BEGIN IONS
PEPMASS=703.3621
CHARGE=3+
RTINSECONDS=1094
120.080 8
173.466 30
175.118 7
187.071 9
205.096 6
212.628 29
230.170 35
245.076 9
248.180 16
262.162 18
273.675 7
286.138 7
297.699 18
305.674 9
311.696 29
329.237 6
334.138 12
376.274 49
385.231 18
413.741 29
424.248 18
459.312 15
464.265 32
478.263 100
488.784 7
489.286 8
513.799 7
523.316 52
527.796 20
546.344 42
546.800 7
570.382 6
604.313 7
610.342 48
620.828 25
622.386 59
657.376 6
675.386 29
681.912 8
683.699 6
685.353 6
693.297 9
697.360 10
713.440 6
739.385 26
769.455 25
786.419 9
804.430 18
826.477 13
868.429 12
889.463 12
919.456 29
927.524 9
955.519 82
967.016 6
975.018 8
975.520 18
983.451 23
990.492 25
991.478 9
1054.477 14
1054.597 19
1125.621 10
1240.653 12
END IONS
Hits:
1. [TMT6plex]-H[Carbamidomethyl]VVFGEVADEESM[Oxidation]K[TMT6plex] - 90%
Mods: a TMT 6/10/11-plex tag on the N-terminus, carbamidomethylation on H1, oxidation on M13 and a TMT 6/10/11-plex tag on K14
Elemental formula: C86[13C]8H148N20[15N]2O30S
Calculated mass: 2107.0662 Da
Error: -0.8 ppm
Matched intensity: 78%
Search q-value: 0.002
Neutral mass: 2107.064 Da
Order not shown by the fragments: S12-M13
Fragment ions: 120.080: Imm-F, 187.071: internal-GE, 205.096: internal-FG, 212.628: b1 2+, 230.170: tag ion, 245.076: internal-DE, 262.162: b2 2+, 273.675: y3-CH4SO 2+, 286.138: internal-GEV, 305.674: y3 2+, 311.696: b3 2+, 334.138: internal-FGE, 376.274: y1, 385.231: b4 2+, 413.741: b5 2+, 424.248: b1, 459.312: y2-CH4SO, 478.263: b6 2+, 523.316: b2, 527.796: b7 2+, 546.344: y3-CH4SO, 610.342: y3, 620.828: b9 2+, 622.386: b3, 675.386: y4-CH4SO, 685.353: b10 2+, 697.360: precursor-H2O 3+, 739.385: y4, 769.455: b4, 804.430: y5-CH4SO, 826.477: b5, 868.429: y5, 919.456: y6-CH4SO, 927.524: a6, 955.519: b6, 983.451: y6, 990.492: y7-CH4SO, 1125.621: b8, 1240.653: b9

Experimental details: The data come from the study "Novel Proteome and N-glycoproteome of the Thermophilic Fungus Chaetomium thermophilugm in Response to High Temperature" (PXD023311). Organism(s): Thermochaetoides thermophila. Recorded for this sample: strain: CGMCC 3.17990; material: mycelium; medium: CCM medium; time: 3 days growth; temperature: 30, 50 and 55 °C mixed in one TMT set; fraction: 4. Cleaved with trypsin. Note that the data were acquired on Q Exactive Plus with HCD fragmentation.